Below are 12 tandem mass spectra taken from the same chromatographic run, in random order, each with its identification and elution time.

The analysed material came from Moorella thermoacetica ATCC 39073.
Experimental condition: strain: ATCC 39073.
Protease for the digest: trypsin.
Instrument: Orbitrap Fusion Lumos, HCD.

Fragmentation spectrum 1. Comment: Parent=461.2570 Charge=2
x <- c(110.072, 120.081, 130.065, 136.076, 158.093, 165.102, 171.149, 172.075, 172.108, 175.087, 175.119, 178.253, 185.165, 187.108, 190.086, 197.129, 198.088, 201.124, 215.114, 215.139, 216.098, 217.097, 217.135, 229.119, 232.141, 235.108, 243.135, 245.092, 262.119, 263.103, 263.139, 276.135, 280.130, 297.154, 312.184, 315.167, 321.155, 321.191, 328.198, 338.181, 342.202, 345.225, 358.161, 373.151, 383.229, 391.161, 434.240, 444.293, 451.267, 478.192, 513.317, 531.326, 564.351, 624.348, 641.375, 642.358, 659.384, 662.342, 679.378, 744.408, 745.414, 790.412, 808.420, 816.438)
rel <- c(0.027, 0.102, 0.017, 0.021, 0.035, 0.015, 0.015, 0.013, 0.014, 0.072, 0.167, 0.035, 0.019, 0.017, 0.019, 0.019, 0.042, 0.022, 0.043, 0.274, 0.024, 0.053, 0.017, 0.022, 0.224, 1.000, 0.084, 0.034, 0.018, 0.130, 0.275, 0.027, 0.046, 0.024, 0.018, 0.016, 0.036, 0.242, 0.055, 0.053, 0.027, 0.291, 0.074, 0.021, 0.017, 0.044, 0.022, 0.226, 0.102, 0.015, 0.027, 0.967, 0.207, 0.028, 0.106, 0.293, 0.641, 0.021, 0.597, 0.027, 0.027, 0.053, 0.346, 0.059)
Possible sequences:
  LEDLLYR, secure, 99%
Fragment annotation: 136.076 -> immonium Y, 158.093 -> y1-NH3, 175.119 -> y1, 215.139 -> a2, 243.135 -> b2, 321.155 -> y2-NH3, 338.181 -> y2, 342.202 -> internal-DLL, 358.161 -> b3, 434.240 -> y3-NH3, 451.267 -> y3, 564.351 -> y4, 679.378 -> y5, 790.412 -> y6-H2O, 808.420 -> y6
Probably co-isolated: DFQSVIGR, charge 2, m/z 461.24; its peaks: 232.141 -> y2, 263.103 -> b2, 345.225 -> y3, 391.161 -> b3, 444.293 -> y4, 478.192 -> b4, 531.326 -> y5, 659.384 -> y6
RT: 53.1 min

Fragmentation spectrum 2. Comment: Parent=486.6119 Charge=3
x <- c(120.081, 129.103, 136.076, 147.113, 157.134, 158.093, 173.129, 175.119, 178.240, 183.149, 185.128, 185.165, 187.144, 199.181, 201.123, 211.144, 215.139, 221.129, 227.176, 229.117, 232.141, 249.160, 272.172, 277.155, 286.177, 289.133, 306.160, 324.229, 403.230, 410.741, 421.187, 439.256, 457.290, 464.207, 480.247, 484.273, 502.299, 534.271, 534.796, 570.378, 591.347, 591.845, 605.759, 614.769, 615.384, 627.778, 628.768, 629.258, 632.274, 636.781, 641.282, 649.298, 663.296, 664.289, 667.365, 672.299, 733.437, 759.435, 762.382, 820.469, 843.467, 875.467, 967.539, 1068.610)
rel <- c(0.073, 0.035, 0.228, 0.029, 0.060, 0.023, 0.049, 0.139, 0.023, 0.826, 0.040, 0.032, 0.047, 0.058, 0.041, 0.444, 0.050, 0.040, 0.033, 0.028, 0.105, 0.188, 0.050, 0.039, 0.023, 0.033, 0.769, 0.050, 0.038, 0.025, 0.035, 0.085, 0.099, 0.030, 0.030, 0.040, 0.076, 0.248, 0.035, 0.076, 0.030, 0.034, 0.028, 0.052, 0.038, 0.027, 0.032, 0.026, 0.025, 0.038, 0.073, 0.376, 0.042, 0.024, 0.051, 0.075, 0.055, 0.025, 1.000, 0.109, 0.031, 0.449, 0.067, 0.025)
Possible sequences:
  YILTFSYLGKPR, secure, 99%
Fragment annotation: 120.081 -> immonium F, 136.076 -> immonium Y, 158.093 -> y1-NH3, 175.119 -> y1, 249.160 -> a2, 272.172 -> y2, 277.155 -> b2, 410.741 -> y7 2+, 457.290 -> y4, 484.273 -> y8 2+, 534.796 -> y9 2+, 570.378 -> y5, 733.437 -> y6, 820.469 -> y7, 967.539 -> y8
Probably co-isolated: ILKEDPFIVLDR, charge 3, m/z 486.62; its peaks: 227.176 -> b2, 403.230 -> y3, 502.299 -> y4, 615.384 -> y5, 843.467 -> b7
RT: 73.5 min

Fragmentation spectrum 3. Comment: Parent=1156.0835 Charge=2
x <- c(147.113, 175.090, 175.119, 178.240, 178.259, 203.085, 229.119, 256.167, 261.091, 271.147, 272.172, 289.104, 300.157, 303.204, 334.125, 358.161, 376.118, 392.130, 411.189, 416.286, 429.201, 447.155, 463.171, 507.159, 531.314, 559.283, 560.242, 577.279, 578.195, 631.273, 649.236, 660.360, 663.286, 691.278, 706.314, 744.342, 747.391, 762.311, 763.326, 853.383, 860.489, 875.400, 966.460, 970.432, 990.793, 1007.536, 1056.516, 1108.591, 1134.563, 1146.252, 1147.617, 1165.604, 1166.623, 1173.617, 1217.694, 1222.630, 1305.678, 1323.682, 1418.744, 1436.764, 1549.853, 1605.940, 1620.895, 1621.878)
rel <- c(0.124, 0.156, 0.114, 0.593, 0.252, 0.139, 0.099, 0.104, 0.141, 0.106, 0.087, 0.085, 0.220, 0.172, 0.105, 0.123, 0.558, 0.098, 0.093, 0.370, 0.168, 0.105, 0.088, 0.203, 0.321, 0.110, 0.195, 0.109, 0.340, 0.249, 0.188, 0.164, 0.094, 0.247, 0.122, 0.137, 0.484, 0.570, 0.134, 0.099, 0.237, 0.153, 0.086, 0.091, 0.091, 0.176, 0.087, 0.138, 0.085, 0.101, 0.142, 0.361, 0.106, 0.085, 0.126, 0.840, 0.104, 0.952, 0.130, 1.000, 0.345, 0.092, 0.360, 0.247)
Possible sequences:
  AMMEDIAILTGGTFLSEDLGVK, secure, 99%
Fragment annotation: 147.113 -> y1, 175.090 -> a2, 203.085 -> b2, 229.119 -> internal-DI, 261.091 -> internal-ME, 300.157 -> internal-DIA, 303.204 -> y3, 334.125 -> b3, 358.161 -> internal-EDI, 376.118 -> internal-MED, 392.130 -> internal-MME, 416.286 -> y4, 429.201 -> internal-EDIA, 463.171 -> b4, 507.159 -> internal-MMED, 531.314 -> y5, 578.195 -> b5, 660.360 -> y6, 663.286 -> a6, 691.278 -> b6, 747.391 -> y7, 762.311 -> b7, 875.400 -> b8, 1007.536 -> y9, 1108.591 -> y10, 1147.617 -> y11-H2O, 1165.604 -> y11, 1222.630 -> y12, 1305.678 -> y13-H2O, 1323.682 -> y13, 1418.744 -> y14-H2O, 1436.764 -> y14, 1549.853 -> y15, 1620.895 -> y16
RT: 109.3 min

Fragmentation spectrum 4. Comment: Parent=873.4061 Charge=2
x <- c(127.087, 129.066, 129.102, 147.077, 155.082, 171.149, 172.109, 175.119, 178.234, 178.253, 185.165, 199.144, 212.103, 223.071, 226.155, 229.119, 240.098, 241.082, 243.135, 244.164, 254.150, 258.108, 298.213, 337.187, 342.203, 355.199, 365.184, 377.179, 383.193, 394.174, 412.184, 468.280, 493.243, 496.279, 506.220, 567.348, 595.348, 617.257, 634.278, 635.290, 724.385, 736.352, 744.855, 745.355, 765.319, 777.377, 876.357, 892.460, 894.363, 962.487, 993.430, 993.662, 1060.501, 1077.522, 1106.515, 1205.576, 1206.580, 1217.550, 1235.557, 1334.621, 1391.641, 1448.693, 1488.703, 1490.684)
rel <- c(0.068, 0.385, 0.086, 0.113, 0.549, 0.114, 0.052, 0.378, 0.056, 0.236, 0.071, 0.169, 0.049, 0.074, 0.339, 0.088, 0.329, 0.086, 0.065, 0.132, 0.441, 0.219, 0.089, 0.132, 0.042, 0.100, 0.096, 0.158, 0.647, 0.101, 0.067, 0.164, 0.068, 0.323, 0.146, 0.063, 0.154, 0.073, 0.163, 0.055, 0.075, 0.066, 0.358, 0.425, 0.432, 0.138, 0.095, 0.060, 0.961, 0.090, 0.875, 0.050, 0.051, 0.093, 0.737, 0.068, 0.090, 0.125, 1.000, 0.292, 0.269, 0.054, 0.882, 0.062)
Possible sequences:
  EQPGVELVEMQESDR, secure, 99%
Fragment annotation: 127.087 -> internal-PG-CO, 155.082 -> internal-PG, 175.119 -> y1, 229.119 -> internal-VE, 240.098 -> b2-H2O, 241.082 -> b2-NH3, 243.135 -> internal-EL, 254.150 -> internal-PGV, 258.108 -> b2, 342.203 -> internal-VEL, 377.179 -> y3, 383.193 -> internal-PGVE, 394.174 -> b4-H2O, 412.184 -> b4, 493.243 -> b5-H2O, 496.279 -> internal-PGVEL, 506.220 -> y4, 595.348 -> internal-PGVELV, 617.257 -> y5-NH3, 634.278 -> y5, 736.352 -> b7-NH3, 744.855 -> y13 2+, 745.355 -> y13 2+ iso1, 765.319 -> y6, 876.357 -> y7-H2O, 894.363 -> y7, 993.430 -> y8, 1106.515 -> y9, 1217.550 -> y10-H2O, 1235.557 -> y10, 1334.621 -> y11, 1391.641 -> y12, 1488.703 -> y13
RT: 66.1 min

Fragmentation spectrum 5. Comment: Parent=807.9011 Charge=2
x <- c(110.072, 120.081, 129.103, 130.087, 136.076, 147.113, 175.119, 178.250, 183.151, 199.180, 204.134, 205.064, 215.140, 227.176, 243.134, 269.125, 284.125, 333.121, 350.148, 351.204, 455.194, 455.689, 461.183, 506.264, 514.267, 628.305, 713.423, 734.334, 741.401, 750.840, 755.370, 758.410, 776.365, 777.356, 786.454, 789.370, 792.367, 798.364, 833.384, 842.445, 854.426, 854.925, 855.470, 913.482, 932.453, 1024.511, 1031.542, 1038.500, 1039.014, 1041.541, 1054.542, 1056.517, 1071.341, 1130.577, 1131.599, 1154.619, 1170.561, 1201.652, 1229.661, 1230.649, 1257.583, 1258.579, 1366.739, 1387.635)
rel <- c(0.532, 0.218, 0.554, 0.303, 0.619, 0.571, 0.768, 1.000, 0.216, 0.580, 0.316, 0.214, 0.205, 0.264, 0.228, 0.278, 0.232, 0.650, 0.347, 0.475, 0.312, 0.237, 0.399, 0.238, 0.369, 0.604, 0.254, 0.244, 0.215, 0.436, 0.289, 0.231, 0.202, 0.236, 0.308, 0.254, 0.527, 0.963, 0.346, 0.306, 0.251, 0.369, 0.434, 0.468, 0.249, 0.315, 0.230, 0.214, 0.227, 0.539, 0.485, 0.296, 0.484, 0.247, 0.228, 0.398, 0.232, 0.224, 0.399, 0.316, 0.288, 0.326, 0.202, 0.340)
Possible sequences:
  M[Oxidation]GQQIQATINYFGK, secure, 99%
Fragment annotation: 120.081 -> immonium F, 129.103 -> y1-H2O, 130.087 -> y1-NH3, 136.076 -> immonium Y, 147.113 -> y1, 204.134 -> y2, 205.064 -> b2, 269.125 -> b3-CH4SO, 333.121 -> b3, 351.204 -> y3, 461.183 -> b4, 514.267 -> y4, 628.305 -> y5, 741.401 -> y6, 842.445 -> y7, 913.482 -> y8, 1024.511 -> y9-NH3, 1041.541 -> y9, 1154.619 -> y10
RT: 67.8 min

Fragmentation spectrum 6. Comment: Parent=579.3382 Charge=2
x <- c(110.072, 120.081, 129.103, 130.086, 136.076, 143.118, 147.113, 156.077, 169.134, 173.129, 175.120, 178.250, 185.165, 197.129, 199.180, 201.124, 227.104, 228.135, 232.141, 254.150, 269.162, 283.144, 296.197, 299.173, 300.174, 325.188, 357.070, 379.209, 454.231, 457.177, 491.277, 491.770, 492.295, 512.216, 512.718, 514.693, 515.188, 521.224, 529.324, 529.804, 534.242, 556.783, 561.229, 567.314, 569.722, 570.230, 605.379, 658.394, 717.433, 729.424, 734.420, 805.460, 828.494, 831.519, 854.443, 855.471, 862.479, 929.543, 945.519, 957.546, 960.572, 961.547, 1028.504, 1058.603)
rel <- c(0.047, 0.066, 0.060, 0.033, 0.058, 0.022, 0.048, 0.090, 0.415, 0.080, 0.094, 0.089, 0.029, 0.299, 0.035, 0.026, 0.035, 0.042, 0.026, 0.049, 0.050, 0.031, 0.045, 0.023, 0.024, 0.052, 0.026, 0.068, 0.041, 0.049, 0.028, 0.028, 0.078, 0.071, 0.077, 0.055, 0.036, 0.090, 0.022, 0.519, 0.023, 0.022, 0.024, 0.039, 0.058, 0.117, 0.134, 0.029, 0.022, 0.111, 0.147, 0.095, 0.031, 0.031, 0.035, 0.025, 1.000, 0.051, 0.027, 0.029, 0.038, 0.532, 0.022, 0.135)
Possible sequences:
  VPVGAELIFGR, secure, 99%
Fragment annotation: 120.081 -> immonium F, 169.134 -> a2, 175.120 -> y1, 197.129 -> b2, 228.135 -> internal-VGA, 232.141 -> y2, 254.150 -> internal-PVG, 296.197 -> b3, 325.188 -> internal-PVGA, 379.209 -> y3, 454.231 -> internal-PVGAE, 492.295 -> y4, 529.804 -> y10 2+, 567.314 -> internal-PVGAEL, 605.379 -> y5, 734.420 -> y6, 805.460 -> y7, 862.479 -> y8, 961.547 -> y9, 1058.603 -> y10
RT: 83.2 min

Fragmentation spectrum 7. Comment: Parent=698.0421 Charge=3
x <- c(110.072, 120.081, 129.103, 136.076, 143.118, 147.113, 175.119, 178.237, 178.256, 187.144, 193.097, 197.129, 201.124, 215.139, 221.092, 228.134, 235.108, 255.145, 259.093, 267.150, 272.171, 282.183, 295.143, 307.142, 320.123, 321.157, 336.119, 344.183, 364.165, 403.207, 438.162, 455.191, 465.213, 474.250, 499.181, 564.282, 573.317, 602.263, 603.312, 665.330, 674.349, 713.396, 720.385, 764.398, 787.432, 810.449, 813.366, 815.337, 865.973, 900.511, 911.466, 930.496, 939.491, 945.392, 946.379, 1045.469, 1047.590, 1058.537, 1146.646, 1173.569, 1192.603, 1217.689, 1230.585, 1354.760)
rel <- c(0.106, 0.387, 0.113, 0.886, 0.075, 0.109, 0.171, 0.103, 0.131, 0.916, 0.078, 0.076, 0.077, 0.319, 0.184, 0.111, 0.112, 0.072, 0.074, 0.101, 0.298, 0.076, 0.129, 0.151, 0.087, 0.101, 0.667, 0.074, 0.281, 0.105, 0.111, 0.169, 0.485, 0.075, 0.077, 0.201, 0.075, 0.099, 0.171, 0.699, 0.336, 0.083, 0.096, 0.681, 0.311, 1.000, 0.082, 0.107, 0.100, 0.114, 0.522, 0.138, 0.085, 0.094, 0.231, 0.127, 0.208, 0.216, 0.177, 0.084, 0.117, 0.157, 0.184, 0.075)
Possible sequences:
  TLEEPPAHAVFILATTEPR, secure, 99%
Fragment annotation: 110.072 -> immonium H, 120.081 -> immonium F, 175.119 -> y1, 187.144 -> a2, 197.129 -> b2-H2O, 215.139 -> b2, 255.145 -> y2-NH3, 259.093 -> internal-EE, 272.171 -> y2, 344.183 -> b3, 403.207 -> internal-PPAH, 474.250 -> internal-PPAHA, 573.317 -> internal-PPAHAV, 603.312 -> y5, 674.349 -> y6, 713.396 -> y13 2+, 787.432 -> y7, 810.449 -> y15 2+, 865.973 -> y16-H2O 2+, 900.511 -> y8, 930.496 -> y17-H2O 2+, 939.491 -> y17 2+, 1047.590 -> y9, 1146.646 -> y10, 1192.603 -> b11, 1217.689 -> y11, 1354.760 -> y12
Probably co-isolated: YGDFFVTVTGC[Carbamidomethyl]K, charge 2, m/z 697.33; its peaks: 147.113 -> y1, 221.092 -> b2, 307.142 -> y2, 336.119 -> b3, 364.165 -> y3, 465.213 -> y4, 564.282 -> y5, 665.330 -> y6, 764.398 -> y7, 911.466 -> y8, 1058.537 -> y9, 1230.585 -> y11
RT: 79.5 min

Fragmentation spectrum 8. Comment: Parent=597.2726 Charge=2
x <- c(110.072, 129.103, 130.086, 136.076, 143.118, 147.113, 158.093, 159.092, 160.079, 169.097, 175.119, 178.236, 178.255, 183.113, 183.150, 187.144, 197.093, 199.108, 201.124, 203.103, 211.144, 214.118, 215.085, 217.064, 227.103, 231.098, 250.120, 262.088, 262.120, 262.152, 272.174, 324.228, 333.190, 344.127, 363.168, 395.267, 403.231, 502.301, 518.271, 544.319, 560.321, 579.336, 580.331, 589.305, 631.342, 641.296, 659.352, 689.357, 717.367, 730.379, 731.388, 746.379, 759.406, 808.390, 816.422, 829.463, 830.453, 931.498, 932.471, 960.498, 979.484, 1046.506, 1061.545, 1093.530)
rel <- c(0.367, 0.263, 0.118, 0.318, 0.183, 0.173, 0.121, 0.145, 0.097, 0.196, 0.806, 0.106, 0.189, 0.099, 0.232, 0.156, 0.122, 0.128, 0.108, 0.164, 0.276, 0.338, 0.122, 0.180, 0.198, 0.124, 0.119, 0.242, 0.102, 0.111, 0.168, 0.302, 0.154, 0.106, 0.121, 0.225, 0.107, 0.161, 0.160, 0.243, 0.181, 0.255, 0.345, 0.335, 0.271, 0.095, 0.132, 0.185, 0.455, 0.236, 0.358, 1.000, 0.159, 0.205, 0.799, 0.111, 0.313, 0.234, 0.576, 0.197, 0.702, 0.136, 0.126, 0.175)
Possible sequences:
  M[Oxidation]NWGEQVASR, secure, 99%
Fragment annotation: 158.093 -> y1-NH3, 159.092 -> immonium W, 175.119 -> y1, 262.088 -> b2, 262.152 -> y2, 333.190 -> y3, 560.321 -> y5, 689.357 -> y6, 746.379 -> y7, 932.471 -> y8, 1046.506 -> y9
Probably co-isolated: VNYGQEVVER, charge 2, m/z 596.80; its peaks: 214.118 -> b2, 403.231 -> y3, 502.301 -> y4, 631.342 -> y5, 759.406 -> y6, 816.422 -> y7, 979.484 -> y8, 1093.530 -> y9
RT: 32.7 min

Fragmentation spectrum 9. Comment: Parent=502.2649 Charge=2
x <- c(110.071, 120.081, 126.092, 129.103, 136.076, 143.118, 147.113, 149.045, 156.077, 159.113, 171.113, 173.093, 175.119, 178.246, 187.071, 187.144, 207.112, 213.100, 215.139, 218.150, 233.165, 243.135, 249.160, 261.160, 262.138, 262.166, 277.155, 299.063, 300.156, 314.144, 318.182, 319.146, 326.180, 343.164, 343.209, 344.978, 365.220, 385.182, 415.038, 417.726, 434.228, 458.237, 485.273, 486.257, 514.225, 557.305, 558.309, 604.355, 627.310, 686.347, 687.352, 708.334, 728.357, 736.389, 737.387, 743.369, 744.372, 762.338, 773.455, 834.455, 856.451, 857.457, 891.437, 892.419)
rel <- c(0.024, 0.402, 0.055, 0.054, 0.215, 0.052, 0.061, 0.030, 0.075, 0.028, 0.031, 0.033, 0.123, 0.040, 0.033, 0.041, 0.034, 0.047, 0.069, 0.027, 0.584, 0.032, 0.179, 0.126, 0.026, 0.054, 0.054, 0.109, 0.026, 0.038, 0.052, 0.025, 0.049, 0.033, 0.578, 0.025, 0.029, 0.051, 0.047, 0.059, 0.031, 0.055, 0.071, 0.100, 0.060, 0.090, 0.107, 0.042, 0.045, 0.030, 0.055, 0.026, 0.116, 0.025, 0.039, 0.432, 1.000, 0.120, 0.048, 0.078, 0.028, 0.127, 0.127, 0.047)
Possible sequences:
  FLGEVDPAR, secure, 99%
Fragment annotation: 120.081 -> immonium F, 175.119 -> y1, 233.165 -> a2, 261.160 -> b2, 300.156 -> internal-LGE, 318.182 -> b3, 326.180 -> y3-NH3, 343.209 -> y3, 458.237 -> y4, 557.305 -> y5, 686.347 -> y6, 743.369 -> y7, 856.451 -> y8
RT: 42.5 min

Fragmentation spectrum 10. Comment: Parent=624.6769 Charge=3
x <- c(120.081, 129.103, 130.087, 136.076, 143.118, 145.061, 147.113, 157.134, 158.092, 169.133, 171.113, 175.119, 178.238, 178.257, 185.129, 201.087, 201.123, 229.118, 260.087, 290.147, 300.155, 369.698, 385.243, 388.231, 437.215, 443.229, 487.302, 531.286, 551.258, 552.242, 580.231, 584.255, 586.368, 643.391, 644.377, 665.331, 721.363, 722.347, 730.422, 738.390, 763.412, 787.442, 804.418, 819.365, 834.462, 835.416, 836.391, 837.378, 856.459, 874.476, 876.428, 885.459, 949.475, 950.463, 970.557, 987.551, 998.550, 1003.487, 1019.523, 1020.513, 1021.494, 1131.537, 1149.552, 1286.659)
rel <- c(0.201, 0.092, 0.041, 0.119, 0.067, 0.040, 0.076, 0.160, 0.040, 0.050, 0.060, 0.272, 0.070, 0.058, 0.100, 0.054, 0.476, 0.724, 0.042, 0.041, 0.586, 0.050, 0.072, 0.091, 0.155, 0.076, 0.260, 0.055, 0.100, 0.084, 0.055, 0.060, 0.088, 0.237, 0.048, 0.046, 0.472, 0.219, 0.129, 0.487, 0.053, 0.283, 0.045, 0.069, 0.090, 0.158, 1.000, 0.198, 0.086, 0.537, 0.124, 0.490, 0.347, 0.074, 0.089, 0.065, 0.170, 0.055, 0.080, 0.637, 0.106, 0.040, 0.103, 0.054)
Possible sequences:
  GVRPNVDFLSGSGVVVNR, secure, 99%
Fragment annotation: 120.081 -> immonium F, 129.103 -> a2, 158.092 -> y1-NH3, 175.119 -> y1, 369.698 -> b7 2+, 388.231 -> y3, 443.229 -> b8 2+, 487.302 -> y4, 586.368 -> y5, 643.391 -> y6, 721.363 -> b7-NH3, 730.422 -> y7, 738.390 -> b7, 787.442 -> y8, 856.459 -> y9-H2O, 874.476 -> y9, 885.459 -> b8, 987.551 -> y10, 998.550 -> b9, 1286.659 -> b13
RT: 65.8 min

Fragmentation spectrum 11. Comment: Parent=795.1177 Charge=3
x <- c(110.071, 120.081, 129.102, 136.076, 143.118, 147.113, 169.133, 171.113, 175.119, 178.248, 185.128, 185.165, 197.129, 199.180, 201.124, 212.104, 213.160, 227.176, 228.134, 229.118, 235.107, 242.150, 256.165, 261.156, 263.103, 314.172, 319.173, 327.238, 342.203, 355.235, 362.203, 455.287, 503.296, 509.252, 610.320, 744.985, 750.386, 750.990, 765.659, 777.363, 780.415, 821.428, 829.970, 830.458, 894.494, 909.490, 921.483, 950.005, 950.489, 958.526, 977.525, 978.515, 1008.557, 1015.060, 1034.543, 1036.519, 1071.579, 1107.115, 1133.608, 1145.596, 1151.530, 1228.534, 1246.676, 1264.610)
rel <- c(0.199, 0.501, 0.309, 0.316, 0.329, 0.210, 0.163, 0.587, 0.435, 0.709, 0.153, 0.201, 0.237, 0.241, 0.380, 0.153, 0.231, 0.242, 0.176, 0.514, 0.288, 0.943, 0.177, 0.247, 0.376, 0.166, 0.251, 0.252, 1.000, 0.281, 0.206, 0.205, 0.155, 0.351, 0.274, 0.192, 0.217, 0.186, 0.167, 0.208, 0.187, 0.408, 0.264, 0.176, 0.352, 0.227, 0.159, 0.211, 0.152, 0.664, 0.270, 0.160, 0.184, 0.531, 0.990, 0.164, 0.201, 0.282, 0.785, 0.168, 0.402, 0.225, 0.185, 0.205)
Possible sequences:
  VAALIQEGVRPENILAVTFTNK, secure, 99%
Fragment annotation: 120.081 -> immonium F, 129.102 -> y1-H2O, 143.118 -> a2, 147.113 -> y1, 171.113 -> b2, 242.150 -> b3, 256.165 -> internal-AAL, 261.156 -> y2, 327.238 -> a4, 355.235 -> b4, 362.203 -> y3, 610.320 -> y5, 829.970 -> y15 2+, 894.494 -> y16 2+, 950.005 -> y17-NH3 2+, 958.526 -> y17 2+, 1015.060 -> y18 2+, 1107.115 -> y20 2+, 1246.676 -> b12-NH3
Probably co-isolated: DILIVGGVAANNYLR, charge 2, m/z 794.45; its peaks: 175.119 -> y1, 229.118 -> b2, 342.203 -> b3, 455.287 -> b4, 750.386 -> y6, 821.428 -> y7, 1034.543 -> y10, 1133.608 -> y11
RT: 92.4 min

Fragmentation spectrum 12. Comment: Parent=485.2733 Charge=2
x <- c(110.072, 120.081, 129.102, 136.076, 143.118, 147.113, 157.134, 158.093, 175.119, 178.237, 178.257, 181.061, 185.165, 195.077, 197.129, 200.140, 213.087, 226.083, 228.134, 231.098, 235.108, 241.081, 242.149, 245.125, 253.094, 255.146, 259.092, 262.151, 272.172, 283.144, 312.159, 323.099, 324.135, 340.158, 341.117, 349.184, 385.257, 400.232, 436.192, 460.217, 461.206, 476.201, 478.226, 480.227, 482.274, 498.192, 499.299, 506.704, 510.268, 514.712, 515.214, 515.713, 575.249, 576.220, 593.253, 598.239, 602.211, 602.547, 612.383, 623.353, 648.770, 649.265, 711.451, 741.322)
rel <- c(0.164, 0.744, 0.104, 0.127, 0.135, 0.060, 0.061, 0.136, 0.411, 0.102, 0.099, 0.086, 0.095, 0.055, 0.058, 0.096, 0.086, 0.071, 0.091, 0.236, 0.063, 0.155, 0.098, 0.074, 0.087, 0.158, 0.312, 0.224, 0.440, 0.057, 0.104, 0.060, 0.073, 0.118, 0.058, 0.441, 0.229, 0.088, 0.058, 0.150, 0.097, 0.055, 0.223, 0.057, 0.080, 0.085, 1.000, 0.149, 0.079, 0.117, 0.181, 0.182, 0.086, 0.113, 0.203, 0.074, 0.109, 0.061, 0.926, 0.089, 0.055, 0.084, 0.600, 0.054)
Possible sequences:
  EEVLNIPR, secure, 99%
Fragment annotation: 158.093 -> y1-NH3, 175.119 -> y1, 200.140 -> internal-LN-CO, 228.134 -> internal-LN, 231.098 -> a2, 241.081 -> b2-H2O, 255.146 -> y2-NH3, 259.092 -> b2, 272.172 -> y2, 385.257 -> y3, 482.274 -> y4-NH3, 499.299 -> y4, 612.383 -> y5, 711.451 -> y6
RT: 45.7 min